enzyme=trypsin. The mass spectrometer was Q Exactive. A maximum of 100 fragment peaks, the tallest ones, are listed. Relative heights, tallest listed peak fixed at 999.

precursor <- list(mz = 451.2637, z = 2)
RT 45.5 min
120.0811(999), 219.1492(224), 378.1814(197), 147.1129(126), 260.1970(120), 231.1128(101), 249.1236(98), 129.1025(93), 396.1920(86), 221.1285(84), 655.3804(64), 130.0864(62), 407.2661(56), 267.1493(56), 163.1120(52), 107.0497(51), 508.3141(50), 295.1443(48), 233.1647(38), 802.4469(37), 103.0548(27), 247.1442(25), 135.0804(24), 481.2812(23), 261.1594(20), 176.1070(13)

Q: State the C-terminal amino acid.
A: Lysine, symbol K.

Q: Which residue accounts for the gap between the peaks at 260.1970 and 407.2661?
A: It works out to 147.0691, which fits phenylalanine (F) (residue mass 147.0684).

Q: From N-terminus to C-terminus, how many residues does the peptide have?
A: Peptide length = 7 residues.

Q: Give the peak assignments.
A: 120.0811 [imm(F)]; 129.1025 [y(1)-H2O]; 130.0864 [y(1)-NH3]; 147.1129 [y(1)]; 219.1492 [a(2)]; 221.1285 [int(FT-CO)]; 231.1128 [int(FT-H2O)]; 233.1647 [int(FL-CO)]; 247.1442 [b(2)]; 249.1236 [int(FT)]; 260.1970 [y(2)]; 261.1594 [int(FL)]; 267.1493 [int(FF-CO)]; 295.1443 [int(FF)]; 378.1814 [int(FFT-H2O)]; 396.1920 [int(FFT)]; 407.2661 [y(3)]; 508.3141 [y(4)]; 655.3804 [y(5)]; 802.4469 [y(6)]

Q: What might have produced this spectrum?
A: {"VFFTFLK": "99%"}

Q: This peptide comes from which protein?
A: Interleukin-1 receptor accessory protein (IL1RAP, F7AWQ9), residues 285 to 291.

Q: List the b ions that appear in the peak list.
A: b2.

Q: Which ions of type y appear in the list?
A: y1, y2, y3, y4, y5 and y6.